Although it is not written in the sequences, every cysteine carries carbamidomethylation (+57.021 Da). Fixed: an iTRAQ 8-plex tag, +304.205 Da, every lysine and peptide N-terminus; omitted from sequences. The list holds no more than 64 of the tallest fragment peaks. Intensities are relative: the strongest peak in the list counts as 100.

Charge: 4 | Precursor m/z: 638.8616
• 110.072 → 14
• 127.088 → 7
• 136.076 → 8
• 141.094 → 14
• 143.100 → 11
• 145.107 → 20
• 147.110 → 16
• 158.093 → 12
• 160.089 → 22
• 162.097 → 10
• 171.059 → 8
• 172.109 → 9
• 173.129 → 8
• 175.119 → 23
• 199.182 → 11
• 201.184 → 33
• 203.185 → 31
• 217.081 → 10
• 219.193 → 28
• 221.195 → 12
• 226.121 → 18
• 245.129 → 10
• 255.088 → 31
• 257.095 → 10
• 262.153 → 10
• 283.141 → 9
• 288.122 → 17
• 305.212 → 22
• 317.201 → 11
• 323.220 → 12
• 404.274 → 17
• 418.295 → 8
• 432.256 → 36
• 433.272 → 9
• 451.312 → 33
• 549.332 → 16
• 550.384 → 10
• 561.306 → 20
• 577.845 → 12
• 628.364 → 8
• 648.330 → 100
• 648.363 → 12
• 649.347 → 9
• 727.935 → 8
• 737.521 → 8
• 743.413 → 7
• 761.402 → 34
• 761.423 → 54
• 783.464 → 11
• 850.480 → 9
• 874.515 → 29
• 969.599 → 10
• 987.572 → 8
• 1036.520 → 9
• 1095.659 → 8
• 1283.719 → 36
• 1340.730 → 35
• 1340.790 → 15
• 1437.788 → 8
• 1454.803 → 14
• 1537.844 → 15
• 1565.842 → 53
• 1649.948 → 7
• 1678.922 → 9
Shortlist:
- KTMQGEGPQLLLSEAVSR - 0.99
Chemical formula: C96[13C]14H190N30[15N]2O34S | Calculated monoisotopic mass: 2551.4253 Da | Intensity explained: 48% | Protein's organism: Mus musculus | Stretches of unproven order: T2-M3, A15-V16
Fragment annotation: y1-NH3 (158.09) | y3-H2O++ (172.11) | y1 (175.12) | int SE (217.08) | y2-NH3 (245.13) | y2 (262.15) | int GPQ (283.14) | intact tag (305.21) | y4 (432.26) | b4++ (549.33) | y5 (561.31) | b5++ (577.85) | y6 (648.33) | b1 (737.52) | y7-H2O (743.41) | y7 (761.42) | y8 (874.52) | b3 (969.60) | y9 (987.57) | b6 (1283.72) | b7 (1340.73) | b8 (1437.79) | b9 (1565.84) | b10 (1678.92)

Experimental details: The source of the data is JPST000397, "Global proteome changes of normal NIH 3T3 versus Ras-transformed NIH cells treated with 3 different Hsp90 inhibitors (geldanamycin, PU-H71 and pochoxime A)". Species of origin: Mus musculus. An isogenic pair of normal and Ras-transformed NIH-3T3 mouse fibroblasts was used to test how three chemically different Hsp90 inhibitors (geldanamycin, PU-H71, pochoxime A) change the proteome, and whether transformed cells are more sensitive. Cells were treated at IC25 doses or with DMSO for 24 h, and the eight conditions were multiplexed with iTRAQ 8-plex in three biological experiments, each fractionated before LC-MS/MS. Conditions of this sample: material: cultured fibroblast cells; time: 24 h treatment; medium: DMEM with 10% fetal bovine serum; mixed in run: normal NIH-3T3 and Ras-transformed NIH-3T3 cells treated with vehicle (DMSO), geldanamycin, PU-H71 or pochoxime A. The sample was digested using trypsin. Spectra were acquired on TripleTOF 5600.